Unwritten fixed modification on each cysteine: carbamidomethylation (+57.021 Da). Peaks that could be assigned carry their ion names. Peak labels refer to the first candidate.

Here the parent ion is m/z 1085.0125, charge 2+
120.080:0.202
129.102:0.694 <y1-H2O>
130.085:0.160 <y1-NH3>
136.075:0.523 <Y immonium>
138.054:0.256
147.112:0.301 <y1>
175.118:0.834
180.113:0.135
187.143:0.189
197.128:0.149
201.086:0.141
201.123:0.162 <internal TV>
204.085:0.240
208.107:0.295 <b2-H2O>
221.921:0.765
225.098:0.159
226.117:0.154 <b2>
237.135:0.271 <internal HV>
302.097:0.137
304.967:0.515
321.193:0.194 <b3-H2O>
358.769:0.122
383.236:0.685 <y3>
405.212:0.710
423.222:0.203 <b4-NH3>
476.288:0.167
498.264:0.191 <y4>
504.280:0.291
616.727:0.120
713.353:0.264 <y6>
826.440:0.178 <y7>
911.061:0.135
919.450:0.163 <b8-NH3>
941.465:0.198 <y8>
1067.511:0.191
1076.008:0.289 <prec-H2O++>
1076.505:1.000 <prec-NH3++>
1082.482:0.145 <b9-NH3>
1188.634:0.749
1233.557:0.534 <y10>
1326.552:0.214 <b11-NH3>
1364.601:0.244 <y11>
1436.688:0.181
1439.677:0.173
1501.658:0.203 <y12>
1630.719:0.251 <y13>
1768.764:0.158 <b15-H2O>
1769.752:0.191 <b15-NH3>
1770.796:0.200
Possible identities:
- QPLTVEHMYEDISQDHVK | confident
Modified residues: none | Calculated mass: 2168.0208 Da | Cleavages seen: 11 of 17 | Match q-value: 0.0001 | Protein match: Ubiquitin-like-conjugating enzyme ATG3 (Atg3, Q9CPX6) | Location: 225-242 | Protein's organism: Mus musculus | Precursor neutral mass: 2168.010 Da | Residues whose order the peaks leave open: Q1-P2, L3-V5, Y9-E10, S13-Q14, H16-V17

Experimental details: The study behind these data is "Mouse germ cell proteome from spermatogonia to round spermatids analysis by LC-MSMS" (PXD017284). In terms of species, the sample is from Mus musculus. Experimental condition: material: male germ cells; fraction: fraction 1. The peptides result from digestion with trypsin. Note that the data were acquired on Q Exactive HF with HCD fragmentation.